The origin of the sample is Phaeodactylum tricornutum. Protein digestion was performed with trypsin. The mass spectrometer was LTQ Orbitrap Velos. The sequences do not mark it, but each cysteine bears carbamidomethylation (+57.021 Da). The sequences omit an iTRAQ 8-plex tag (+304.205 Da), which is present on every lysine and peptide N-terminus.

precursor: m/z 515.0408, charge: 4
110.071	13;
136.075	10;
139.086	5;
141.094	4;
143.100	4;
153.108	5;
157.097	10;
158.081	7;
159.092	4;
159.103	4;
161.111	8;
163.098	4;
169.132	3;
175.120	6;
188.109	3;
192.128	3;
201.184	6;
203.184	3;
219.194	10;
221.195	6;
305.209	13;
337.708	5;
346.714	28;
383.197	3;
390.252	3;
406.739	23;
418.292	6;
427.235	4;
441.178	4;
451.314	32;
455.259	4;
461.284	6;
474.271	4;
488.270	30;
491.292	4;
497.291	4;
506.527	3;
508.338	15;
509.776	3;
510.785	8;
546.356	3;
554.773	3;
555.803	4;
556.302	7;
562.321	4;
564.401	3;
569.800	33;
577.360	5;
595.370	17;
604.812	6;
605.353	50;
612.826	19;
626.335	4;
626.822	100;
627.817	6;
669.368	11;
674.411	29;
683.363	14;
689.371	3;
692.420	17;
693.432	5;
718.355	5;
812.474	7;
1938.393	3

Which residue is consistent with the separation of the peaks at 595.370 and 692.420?
Delta = 97.050; match: proline (P) (residue mass 97.053).

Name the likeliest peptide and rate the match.
WALHYYNIPSGK (99%)

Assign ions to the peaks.
451.314 → y1
508.338 → y2
595.370 → y3
692.420 → y4
346.714 → y4^2+
491.292 → b1
562.321 → b2
812.474 → b4
406.739 → b4^2+
488.270 → b5^2+
569.800 → b6^2+
626.822 → b7^2+
683.363 → b8^2+
577.360 → y3-H2O
674.411 → y4-H2O
337.708 → y4-H2O^2+
510.785 → prec-NH3^4+
441.178 → internal YYN
110.071 → immonium H
136.075 → immonium Y
159.092 → immonium W
305.209 → intact tag

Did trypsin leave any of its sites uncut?
None.

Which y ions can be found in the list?
y1, y2, y3 and y4.

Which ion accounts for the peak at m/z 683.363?
m/z 683.363 is assigned as b8^2+, that is, the first 8 residues (WALHYYNI), charge 2+.